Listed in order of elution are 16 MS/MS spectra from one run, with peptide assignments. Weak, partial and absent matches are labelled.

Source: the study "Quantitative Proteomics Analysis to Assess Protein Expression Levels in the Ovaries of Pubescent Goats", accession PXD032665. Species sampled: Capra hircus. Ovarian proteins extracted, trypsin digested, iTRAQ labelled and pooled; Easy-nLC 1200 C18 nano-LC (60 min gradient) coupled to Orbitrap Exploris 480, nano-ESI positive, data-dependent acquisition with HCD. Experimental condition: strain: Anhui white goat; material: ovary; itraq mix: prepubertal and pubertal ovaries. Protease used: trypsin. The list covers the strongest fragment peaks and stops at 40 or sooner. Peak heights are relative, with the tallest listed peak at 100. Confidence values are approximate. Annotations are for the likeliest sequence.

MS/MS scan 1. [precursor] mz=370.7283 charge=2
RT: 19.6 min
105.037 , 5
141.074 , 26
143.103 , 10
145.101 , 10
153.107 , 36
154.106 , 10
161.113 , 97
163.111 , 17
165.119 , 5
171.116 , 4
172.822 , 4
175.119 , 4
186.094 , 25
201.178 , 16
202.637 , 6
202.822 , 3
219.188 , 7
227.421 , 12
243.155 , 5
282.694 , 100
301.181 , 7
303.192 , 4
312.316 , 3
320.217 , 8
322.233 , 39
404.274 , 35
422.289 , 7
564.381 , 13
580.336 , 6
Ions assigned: no assignments
Peptide call: no reliable match

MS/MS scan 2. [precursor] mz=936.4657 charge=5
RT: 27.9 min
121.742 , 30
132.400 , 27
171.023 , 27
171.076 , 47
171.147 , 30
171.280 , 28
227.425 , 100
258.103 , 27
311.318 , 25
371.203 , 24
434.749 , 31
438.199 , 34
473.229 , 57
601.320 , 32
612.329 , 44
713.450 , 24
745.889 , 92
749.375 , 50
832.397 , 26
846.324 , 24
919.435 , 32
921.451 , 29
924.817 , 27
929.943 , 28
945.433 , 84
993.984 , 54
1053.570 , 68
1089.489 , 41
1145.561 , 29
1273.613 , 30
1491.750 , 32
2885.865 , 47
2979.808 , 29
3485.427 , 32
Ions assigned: no assignments
Peptide call: unassigned

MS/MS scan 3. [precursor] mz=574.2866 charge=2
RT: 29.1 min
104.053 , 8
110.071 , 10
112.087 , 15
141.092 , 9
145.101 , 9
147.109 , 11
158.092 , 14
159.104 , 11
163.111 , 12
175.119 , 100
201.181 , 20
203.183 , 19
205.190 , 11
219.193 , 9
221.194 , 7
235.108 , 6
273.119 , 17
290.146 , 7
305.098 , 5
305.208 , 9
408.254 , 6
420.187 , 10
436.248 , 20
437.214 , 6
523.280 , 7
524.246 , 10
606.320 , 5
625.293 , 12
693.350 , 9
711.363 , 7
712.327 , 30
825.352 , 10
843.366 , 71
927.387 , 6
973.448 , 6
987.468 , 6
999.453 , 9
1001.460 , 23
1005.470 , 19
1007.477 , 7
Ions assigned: {"175.119": "y1 +R", "290.146": "y2 +D", "437.214": "y3 +F", "524.246": "y4 +S", "625.293": "y5 +T", "712.327": "y6 +S", "436.248": "b1 +(+304.21)-M", "523.280": "b2 +S", "711.363": "b4 +TS", "158.092": "y1-NH3", "273.119": "y2-NH3", "420.187": "y3-NH3", "606.320": "b3-H2O", "693.350": "b4-H2O", "408.254": "a1", "235.108": "int SF", "104.053": "imm(M)", "112.087": "imm(R-NH3)"}
Peptide call: (+304.21)-MSTSFDR (prob. 98%)
Mods: an iTRAQ 8-plex tag on the N-terminus | Monoisotopic mass: 1146.5646 Da | Precursor error: -5.2 ppm | Bonds covered: 6 of 6 | Residues whose order the peaks leave open: none

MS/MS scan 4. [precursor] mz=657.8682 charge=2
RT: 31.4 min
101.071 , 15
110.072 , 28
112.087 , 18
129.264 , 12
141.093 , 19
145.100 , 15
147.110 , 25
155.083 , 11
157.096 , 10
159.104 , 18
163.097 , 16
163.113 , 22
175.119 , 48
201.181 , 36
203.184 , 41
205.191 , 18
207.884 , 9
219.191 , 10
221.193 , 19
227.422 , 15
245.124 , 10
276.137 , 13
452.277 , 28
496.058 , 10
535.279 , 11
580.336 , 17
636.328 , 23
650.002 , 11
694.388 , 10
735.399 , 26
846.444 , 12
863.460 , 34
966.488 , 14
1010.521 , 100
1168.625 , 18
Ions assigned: {"175.119": "y1 +R", "535.279": "y5", "636.328": "y6 +T", "735.399": "y7 +V", "863.460": "y8 +Q", "452.277": "b1 +(+304.21)-F", "580.336": "b2 +Q", "245.124": "y2-NH3", "846.444": "y8-NH3", "101.071": "imm(Q)", "112.087": "imm(R-NH3)"}
Peptide call: (+304.21)-FQVTTTASR (prob. 90%)
Mods: an iTRAQ 8-plex tag on the N-terminus | Monoisotopic mass: 1313.7246 Da | Precursor error: -2.1 ppm | Bonds covered: 5 of 8 | Residues whose order the peaks leave open: T5-S8

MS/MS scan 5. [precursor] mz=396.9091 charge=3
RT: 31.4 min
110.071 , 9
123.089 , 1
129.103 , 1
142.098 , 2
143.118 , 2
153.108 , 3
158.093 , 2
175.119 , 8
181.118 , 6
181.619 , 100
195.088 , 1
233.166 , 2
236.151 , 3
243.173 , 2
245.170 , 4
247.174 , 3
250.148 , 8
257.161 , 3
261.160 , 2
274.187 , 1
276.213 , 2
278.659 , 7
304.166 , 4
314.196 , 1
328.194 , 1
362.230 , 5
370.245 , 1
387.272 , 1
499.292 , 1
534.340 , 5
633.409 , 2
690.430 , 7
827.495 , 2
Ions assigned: {"175.119": "y1 +R", "274.187": "y2 +V", "387.272": "y3 +I", "690.430": "y5 +FR", "827.495": "y6 +H", "362.230": "b1 +(+304.21)-G", "499.292": "b2 +H", "250.148": "b2²⁺", "158.093": "y1-NH3", "257.161": "y2-NH3", "370.245": "y3-NH3", "110.071": "imm(H)"}
Peptide call: (+304.21)-GHFRIVR (prob. 75%)

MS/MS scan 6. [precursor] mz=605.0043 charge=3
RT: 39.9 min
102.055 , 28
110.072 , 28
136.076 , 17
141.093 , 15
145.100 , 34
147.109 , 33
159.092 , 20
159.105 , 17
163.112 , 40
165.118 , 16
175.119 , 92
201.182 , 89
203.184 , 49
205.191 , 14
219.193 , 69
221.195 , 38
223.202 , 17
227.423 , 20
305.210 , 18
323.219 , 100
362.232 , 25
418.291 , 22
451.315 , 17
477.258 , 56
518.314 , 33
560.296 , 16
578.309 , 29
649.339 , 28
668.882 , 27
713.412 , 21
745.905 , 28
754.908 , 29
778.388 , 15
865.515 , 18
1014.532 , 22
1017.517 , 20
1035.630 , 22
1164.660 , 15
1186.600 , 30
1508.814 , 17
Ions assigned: no assignments
Peptide call: unknown

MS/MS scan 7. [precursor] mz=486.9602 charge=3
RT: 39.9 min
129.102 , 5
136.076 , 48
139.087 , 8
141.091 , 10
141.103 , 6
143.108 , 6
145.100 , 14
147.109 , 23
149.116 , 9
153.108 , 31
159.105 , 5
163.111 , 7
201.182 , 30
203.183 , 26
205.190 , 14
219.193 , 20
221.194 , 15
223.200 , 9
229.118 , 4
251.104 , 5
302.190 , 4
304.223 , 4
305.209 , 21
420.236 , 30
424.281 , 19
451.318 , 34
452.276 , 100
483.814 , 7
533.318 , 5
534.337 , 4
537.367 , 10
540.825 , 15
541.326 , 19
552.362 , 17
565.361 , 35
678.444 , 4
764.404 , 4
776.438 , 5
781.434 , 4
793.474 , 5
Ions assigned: {"451.318": "y1 +K(+304.21)", "552.362": "y2 +T", "781.434": "y4 +DN", "452.276": "b1 +(+304.21)-F", "565.361": "b2 +I", "678.444": "b3 +I", "793.474": "b4 +D", "764.404": "y4-NH3", "424.281": "a1", "537.367": "a2", "305.209": "whole tag"}
Peptide call: (+304.21)-FIIDNTK(+304.21) (prob. 90%)
Mods: an iTRAQ 8-plex tag on the N-terminus and an iTRAQ 8-plex tag on K7 | Monoisotopic mass: 1457.8703 Da | Precursor error: -7.9 ppm | Bonds covered: 6 of 6 | Residues whose order the peaks leave open: none

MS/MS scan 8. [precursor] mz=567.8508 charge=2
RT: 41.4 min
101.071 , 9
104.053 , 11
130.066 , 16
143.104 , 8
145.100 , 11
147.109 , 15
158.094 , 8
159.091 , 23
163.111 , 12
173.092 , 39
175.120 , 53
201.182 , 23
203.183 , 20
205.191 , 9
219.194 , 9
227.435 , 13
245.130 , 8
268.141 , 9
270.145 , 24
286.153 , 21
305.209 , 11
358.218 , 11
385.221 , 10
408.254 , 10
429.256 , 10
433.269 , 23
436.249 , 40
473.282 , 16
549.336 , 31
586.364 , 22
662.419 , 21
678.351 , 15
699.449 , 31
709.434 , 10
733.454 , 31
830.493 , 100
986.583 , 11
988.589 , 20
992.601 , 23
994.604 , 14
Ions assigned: {"175.120": "y1 +R", "473.282": "y4 +AVQ", "586.364": "y5 +L", "699.449": "y6 +L", "436.249": "b1 +(+304.21)-M", "549.336": "b2 +L", "662.419": "b3 +L", "733.454": "b4 +A", "158.094": "y1-NH3", "286.153": "y2-NH3", "385.221": "y3-NH3", "408.254": "a1", "101.071": "imm(Q)", "104.053": "imm(M)", "305.209": "whole tag"}
Peptide call: (+304.21)-MLLAVQR (prob. 75%)

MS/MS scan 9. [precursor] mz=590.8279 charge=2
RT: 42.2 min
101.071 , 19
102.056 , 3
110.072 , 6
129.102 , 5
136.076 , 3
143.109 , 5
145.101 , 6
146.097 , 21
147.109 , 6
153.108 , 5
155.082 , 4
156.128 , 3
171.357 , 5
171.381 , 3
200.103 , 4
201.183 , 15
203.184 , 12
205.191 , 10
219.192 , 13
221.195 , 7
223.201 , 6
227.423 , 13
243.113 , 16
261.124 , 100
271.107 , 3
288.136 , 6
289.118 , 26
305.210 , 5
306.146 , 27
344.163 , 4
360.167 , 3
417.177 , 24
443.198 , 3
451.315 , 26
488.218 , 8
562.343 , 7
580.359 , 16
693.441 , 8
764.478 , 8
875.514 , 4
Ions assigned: {"451.315": "y1 +K(+304.21)", "580.359": "y2 +E", "693.441": "y3 +L", "764.478": "y4 +A", "417.177": "b4", "488.218": "b5 +A", "562.343": "y2-H2O", "102.056": "imm(E)", "305.210": "whole tag"}
Peptide call: (+42.01)-MGVSALEK(+304.21) (prob. 70%)

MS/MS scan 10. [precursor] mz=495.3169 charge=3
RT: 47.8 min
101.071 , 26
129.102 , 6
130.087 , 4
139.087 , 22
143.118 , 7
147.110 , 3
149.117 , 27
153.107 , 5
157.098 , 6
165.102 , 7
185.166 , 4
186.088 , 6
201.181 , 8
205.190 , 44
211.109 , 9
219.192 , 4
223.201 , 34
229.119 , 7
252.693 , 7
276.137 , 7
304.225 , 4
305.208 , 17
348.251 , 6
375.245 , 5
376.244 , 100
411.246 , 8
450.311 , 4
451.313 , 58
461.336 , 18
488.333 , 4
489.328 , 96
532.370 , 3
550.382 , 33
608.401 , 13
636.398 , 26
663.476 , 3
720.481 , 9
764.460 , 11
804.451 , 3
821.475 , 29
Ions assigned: {"451.313": "y1 +K(+304.21)", "550.382": "y2 +V", "663.476": "y3 +L", "720.481": "y4 +G", "376.244": "b1 +(+304.21)-A", "489.328": "b2 +L", "636.398": "b3 +F", "764.460": "b4 +Q", "821.475": "b5 +G", "532.370": "y2-H2O", "804.451": "b5-NH3", "348.251": "a1", "461.336": "a2", "608.401": "a3", "101.071": "imm(Q)", "305.208": "whole tag"}
Peptide call: (+304.21)-ALFQGLVK(+304.21) (prob. 98%)
Mods: an iTRAQ 8-plex tag on the N-terminus and an iTRAQ 8-plex tag on K8 | Monoisotopic mass: 1482.9384 Da | Precursor error: -6.4 ppm | Bonds covered: 7 of 7 | Residues whose order the peaks leave open: none

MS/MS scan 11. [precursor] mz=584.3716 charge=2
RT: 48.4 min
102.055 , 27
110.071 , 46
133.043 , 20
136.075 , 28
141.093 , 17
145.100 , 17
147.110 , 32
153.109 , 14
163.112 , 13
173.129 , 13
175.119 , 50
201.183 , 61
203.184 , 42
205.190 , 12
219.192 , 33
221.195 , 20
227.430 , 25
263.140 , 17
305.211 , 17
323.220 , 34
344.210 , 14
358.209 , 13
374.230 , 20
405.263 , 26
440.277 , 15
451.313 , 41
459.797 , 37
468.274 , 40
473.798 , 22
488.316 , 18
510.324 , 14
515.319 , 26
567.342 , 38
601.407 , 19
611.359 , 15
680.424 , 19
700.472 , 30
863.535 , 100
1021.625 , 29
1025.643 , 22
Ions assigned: {"175.119": "y1 +R", "488.316": "y4 +LSI", "601.407": "y5 +L", "700.472": "y6 +V", "468.274": "b1 +(+304.21)-Y", "567.342": "b2 +V", "680.424": "b3 +L", "358.209": "y3-NH3", "440.277": "a1", "136.075": "imm(Y)", "305.211": "whole tag"}
Peptide call: (+304.21)-YVLLSIR (prob. 30%)

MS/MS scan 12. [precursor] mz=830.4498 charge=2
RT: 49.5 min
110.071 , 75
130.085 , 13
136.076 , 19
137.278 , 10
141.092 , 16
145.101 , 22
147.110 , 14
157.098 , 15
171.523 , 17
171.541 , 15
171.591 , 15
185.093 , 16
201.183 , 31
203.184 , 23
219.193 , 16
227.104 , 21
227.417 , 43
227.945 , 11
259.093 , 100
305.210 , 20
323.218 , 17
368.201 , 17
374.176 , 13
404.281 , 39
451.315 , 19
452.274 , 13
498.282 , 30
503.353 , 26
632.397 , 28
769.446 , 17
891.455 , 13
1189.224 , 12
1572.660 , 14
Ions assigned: no assignments
Peptide call: no reliable match

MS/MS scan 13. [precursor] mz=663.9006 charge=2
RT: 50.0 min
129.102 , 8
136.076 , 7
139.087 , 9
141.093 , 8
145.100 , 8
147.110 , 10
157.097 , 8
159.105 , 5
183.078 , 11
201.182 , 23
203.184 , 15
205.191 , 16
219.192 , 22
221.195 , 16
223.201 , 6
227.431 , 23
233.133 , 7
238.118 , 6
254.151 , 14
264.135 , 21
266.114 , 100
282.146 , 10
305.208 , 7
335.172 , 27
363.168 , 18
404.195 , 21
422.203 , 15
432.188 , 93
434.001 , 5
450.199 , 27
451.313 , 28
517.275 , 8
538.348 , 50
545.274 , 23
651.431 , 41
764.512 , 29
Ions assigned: no assignments
Peptide call: unassigned

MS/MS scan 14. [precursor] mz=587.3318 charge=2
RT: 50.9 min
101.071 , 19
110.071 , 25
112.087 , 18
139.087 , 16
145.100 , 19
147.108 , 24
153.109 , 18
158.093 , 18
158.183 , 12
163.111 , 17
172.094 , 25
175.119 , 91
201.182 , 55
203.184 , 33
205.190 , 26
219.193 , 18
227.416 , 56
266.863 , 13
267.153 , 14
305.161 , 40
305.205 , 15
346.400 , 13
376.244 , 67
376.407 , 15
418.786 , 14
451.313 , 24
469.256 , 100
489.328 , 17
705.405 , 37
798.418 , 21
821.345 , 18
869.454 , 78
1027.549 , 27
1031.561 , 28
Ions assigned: {"175.119": "y1 +R", "469.256": "y3 +FF", "798.418": "y6 +LTD", "376.244": "b1 +(+304.21)-A", "489.328": "b2 +L", "705.405": "b4 +TD", "158.093": "y1-NH3", "305.161": "y2-NH3", "112.087": "imm(R-NH3)"}
Peptide call: (+304.21)-ALTDFFR (prob. 40%)

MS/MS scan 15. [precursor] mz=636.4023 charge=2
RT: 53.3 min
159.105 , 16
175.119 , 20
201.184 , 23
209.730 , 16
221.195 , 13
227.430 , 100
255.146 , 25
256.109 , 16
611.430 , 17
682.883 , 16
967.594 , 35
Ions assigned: no assignments
Peptide call: unassigned

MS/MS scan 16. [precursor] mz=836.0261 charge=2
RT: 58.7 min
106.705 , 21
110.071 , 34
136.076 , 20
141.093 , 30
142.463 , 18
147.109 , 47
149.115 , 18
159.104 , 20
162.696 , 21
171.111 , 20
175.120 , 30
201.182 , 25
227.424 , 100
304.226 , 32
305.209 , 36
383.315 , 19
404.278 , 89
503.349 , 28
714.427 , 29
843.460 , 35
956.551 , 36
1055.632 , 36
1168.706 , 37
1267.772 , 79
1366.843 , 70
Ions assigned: {"175.120": "y1 +R", "714.427": "y6", "843.460": "y7 +E", "956.551": "y8 +L", "1055.632": "y9 +V", "1168.706": "y10 +L", "1267.772": "y11 +V", "404.278": "b1 +(+304.21)-V", "503.349": "b2 +V", "171.111": "int GL"}
Peptide call: (+304.21)-VVLVLELQGLQR (prob. 95%)
Mods: an iTRAQ 8-plex tag on the N-terminus | Monoisotopic mass: 1670.0397 Da | Precursor error: -1.3 ppm | Bonds covered: 7 of 11 | Residues whose order the peaks leave open: L7-Q11